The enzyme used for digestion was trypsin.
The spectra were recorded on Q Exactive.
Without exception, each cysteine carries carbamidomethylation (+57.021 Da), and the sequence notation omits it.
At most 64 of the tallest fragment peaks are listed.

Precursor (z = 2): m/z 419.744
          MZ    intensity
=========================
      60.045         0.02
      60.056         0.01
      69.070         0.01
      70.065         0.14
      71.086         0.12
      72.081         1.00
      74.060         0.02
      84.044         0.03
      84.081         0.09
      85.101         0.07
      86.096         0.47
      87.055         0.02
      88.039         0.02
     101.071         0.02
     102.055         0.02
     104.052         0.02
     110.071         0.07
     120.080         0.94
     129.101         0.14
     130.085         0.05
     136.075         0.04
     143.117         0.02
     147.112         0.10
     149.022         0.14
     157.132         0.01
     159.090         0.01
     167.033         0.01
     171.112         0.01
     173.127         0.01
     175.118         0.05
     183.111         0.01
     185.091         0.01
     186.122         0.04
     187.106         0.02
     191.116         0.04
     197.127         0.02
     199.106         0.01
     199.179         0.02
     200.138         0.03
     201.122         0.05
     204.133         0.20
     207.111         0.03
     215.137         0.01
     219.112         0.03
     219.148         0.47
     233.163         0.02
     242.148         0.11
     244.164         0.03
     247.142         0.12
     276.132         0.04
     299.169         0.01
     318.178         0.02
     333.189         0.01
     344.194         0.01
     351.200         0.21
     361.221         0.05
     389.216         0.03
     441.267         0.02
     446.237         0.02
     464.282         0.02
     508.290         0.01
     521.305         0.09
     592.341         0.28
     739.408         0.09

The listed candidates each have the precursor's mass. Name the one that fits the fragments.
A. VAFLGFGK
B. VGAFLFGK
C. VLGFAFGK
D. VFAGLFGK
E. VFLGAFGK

Choice D, VFAGLFGK.

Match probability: 99%
Fragment matches:
72.081 imm(V)
84.081 imm(K-NH3)
86.096 imm(L/I)
120.080 imm(F)
129.101 y1-H2O
130.085 y1-NH3
143.117 internal GL-CO
147.112 y1
171.112 internal GL
186.122 y2-H2O
187.106 y2-NH3
191.116 internal FA-CO
204.133 y2
219.112 internal FA
219.148 a2
242.148 internal AGL
247.142 b2
276.132 internal FAG
318.178 b3
333.189 y3-H2O
351.200 y3
389.216 internal FAGL
464.282 y4
521.305 y5
592.341 y6
739.408 y7